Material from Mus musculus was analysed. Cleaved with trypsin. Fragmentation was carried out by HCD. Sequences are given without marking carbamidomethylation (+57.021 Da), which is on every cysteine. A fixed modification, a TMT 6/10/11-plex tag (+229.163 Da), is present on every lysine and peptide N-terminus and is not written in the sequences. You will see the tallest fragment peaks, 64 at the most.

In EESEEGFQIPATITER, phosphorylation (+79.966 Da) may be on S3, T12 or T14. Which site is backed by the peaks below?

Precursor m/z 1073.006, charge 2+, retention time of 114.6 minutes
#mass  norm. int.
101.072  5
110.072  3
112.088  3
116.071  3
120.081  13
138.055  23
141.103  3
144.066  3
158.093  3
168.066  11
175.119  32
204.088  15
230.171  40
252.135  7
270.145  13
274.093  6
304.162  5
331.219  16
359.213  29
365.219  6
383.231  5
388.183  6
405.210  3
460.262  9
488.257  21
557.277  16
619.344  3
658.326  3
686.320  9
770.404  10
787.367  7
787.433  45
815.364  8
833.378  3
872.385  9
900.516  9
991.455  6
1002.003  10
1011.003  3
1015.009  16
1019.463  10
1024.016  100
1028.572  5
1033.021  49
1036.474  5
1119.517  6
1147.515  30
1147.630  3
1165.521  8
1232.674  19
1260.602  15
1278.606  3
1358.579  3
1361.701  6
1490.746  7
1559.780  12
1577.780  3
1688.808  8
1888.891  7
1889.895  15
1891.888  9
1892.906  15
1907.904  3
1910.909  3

The site that agrees with y7+ at 787.433, y8+ at 900.516 and y11+ at 1232.674 is S3 and not T12. With the modification on S3 there is a fit to y7+ at 787.433, y8+ at 900.516 and y11+ at 1232.674; with it on T14 there is not. The position is S3, as in EES[+79.9663]EEGFQIPATITER.

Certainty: secure, 99%
Ion assignments: 101.072 Q immonium | 112.088 R-NH3 immonium | 120.081 F immonium | 158.093 y1-NH3+ | 175.119 y1+ | 230.171 intact tag | 252.135 int. PAT-H2O | 270.145 int. PAT | 304.162 y2+ | 331.219 a1+ | 359.213 b1+ | 383.231 int. IPAT | 388.183 y3-NH3+ | 405.210 y3+ | 460.262 a2+ | 488.257 b2+ | 557.277 b3-H3PO4+ | 619.344 y5+ | 686.320 b4-H3PO4+ | 770.404 y7-NH3+ | 787.433 y7+ | 815.364 b5-H3PO4+ | 872.385 b6-H3PO4+ | 900.516 y8+ | 1019.463 b7-H3PO4+ | 1024.016 prec-H3PO4++ | 1028.572 y9+ | 1147.515 b8-H3PO4+ | 1232.674 y11+ | 1260.602 b9-H3PO4+ | 1358.579 b9+ | 1361.701 y12+ | 1490.746 y13+ | 1559.780 y14-H3PO4+ | 1688.808 y15-H3PO4+